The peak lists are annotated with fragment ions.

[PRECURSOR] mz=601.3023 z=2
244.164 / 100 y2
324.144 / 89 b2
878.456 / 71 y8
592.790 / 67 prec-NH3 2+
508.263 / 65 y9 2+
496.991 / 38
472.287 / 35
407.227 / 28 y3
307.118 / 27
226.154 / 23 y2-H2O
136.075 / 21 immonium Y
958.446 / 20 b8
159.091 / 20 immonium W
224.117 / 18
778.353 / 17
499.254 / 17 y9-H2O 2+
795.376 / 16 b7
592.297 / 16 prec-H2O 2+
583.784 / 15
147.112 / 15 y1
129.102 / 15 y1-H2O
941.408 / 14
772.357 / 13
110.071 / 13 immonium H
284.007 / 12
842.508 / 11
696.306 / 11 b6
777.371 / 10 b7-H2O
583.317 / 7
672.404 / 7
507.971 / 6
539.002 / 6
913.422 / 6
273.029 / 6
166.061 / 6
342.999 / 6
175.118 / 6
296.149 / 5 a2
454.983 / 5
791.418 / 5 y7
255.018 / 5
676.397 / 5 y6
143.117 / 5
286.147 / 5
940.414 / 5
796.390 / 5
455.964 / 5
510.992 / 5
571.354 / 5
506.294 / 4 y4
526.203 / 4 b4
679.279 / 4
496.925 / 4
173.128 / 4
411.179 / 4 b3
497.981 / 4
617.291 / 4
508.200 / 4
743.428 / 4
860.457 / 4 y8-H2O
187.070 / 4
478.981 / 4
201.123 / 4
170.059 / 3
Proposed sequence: WHSDGIVYPK
Posterior probability: 99%
Chemical formula: C57H80N14O15
Theoretical neutral mass: 1200.5928 Da
Error: -2.3 ppm
Explained intensity: 65%
Cleavages seen: 8 of 9
Protein: Probable tRNA (uracil-O(2)-)-methyltransferase (TRMT44, Q8IYL2)
Neutral mass: 1200.590 Da
Order not fixed by the main ion series: G5-I6

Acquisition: Sample species: Homo sapiens. The peptides come from proteins digested with trypsin. Acquired with HCD fragmentation.